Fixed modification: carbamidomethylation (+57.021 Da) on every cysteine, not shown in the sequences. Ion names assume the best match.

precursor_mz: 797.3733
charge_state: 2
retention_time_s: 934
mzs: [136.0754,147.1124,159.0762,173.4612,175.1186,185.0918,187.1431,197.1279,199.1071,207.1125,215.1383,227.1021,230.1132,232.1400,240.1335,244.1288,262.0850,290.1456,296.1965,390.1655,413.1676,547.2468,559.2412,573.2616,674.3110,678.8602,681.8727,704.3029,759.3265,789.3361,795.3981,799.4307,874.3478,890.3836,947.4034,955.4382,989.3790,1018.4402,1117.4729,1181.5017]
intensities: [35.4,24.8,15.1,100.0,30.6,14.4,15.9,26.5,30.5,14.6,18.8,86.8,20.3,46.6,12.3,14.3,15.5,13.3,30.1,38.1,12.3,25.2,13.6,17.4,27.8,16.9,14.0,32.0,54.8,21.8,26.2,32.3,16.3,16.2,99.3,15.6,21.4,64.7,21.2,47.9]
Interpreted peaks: y1 +R at 175.1186; y2 +G at 232.1400; y5 +AEN[Deamidated] at 547.2468; y7 +PD at 759.3265; y8 +D at 874.3478; y9 +D at 989.3790; y10 +K at 1117.4729; y10(2+) at 559.2412; b2 +IT at 215.1383; b2-18 at 197.1279; b3-18 at 296.1965; a2 at 187.1431; internal PDAE at 413.1676; imm(Y) at 136.0754
Plausible peptides:
1) ITVYKDDPDAEN[Deamidated]GR - confident, 98%
Modified residues: deamidation on N12 | Elemental formula: C67H104N18O27 | Precursor error: +0.1 ppm | Explained intensity: 31% | Bonds covered: 8 of 13 | Order not fixed by the main ion series: I1-T2, V3-Y4, P8-D9, A10-N12

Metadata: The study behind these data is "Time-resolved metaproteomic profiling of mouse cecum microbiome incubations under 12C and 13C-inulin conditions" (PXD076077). Enzyme used for proteolysis: trypsin. Instrument: Orbitrap Fusion (fragmentation by HCD).